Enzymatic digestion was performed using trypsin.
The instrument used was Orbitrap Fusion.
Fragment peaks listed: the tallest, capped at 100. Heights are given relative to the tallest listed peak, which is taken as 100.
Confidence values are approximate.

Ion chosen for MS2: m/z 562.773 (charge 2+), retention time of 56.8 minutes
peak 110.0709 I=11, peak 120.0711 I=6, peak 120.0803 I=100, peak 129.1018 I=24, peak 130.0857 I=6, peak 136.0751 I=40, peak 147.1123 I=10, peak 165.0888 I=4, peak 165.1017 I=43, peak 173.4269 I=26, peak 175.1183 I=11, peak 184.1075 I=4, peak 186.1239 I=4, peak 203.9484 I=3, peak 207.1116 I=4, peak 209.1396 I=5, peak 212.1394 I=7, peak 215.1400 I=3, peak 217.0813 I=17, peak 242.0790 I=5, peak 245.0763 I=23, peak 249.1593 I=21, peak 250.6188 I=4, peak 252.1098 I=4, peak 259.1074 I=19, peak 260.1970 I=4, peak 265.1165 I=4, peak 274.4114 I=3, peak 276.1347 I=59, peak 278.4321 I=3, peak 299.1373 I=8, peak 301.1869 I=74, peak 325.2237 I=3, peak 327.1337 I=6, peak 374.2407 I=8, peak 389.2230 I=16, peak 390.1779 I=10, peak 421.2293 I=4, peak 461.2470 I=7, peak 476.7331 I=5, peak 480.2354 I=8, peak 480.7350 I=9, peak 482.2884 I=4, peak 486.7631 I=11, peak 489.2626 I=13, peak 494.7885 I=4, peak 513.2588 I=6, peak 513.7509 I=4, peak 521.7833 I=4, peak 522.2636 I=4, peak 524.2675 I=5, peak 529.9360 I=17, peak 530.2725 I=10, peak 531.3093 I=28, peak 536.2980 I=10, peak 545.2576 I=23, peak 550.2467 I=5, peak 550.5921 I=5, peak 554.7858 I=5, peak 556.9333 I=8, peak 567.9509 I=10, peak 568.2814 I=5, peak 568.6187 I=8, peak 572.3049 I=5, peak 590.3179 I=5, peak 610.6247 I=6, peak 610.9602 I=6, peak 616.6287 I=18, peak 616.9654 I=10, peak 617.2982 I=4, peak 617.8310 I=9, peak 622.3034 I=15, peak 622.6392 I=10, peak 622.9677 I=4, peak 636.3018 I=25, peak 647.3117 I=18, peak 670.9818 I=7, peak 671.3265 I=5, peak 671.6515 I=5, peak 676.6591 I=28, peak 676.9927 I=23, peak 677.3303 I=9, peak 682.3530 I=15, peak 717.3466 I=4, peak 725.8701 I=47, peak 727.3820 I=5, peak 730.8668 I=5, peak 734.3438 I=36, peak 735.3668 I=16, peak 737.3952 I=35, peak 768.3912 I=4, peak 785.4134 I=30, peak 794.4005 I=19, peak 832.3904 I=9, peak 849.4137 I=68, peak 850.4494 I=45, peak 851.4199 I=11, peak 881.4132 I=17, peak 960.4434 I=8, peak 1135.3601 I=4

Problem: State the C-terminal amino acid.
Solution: Lysine [K].

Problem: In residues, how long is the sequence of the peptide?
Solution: 9 amino acid residues.

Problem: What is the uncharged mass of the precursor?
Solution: Mass (neutral) 1123.531 Da, computed as (m/z − 1.00728) × 2.

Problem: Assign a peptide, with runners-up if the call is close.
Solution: FQNVM[Oxidation]DNLK
Conf.: 99%

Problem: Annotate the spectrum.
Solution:
147.1123 → y1+
260.1970 → y2+
374.2407 → y3+
489.2626 → y4+
636.3018 → y5+
735.3668 → y6+
849.4137 → y7+
276.1347 → b2+
390.1779 → b3+
129.1018 → y1-H2O+
130.0857 → y1-NH3+
572.3049 → y5-CH4SO+
785.4134 → y7-CH4SO+
832.3904 → y7-NH3+
480.2354 → y8-H2O++
259.1074 → b2-NH3+
120.0803 → imm. F
480.7350 → y8-H2O++ isotope

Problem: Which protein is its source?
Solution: Large ribosomal subunit protein uL4 (rplD, A0A3E2V9L1, Enterocloster citroniae), residues 139 to 147; it is shared, with other genes numbering 1.

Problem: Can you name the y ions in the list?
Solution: y1, y2, y3, y4, y5, y6 and y7.